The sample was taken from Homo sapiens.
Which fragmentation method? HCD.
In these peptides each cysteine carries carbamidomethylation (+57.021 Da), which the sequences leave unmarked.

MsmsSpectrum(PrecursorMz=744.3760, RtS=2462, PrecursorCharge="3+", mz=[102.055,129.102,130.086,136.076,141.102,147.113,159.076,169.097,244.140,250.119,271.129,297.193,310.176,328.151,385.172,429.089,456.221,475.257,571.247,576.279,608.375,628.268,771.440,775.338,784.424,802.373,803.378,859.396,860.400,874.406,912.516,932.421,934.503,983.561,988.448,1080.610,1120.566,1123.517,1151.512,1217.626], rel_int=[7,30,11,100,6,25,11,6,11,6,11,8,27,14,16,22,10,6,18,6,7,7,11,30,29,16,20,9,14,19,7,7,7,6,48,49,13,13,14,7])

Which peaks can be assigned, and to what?
- y1, 147.113
- y2, 310.176
- y6, 784.424
- y7, 912.516
- y8, 983.561
- y9, 1080.610
- b2, 244.140
- b4, 456.221
- b5, 571.247
- b6, 628.268
- b7, 775.338
- b8, 874.406
- b9, 988.448
- b10, 1151.512
- y1-H2O, 129.102
- y1-NH3, 130.086
- a10, 1123.517
- internal PA-CO, 141.102
- internal PA, 169.097
- internal PAK, 297.193
- internal PTLY, 475.257
- internal PAKPTL, 608.375
- Imm-Y, 136.076

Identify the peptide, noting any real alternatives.
SRPDN[+0.9840]GFVNYPAKPTLYYK (0.99)

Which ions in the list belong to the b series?
b2, b4, b5, b6, b7, b8, b9 and b10.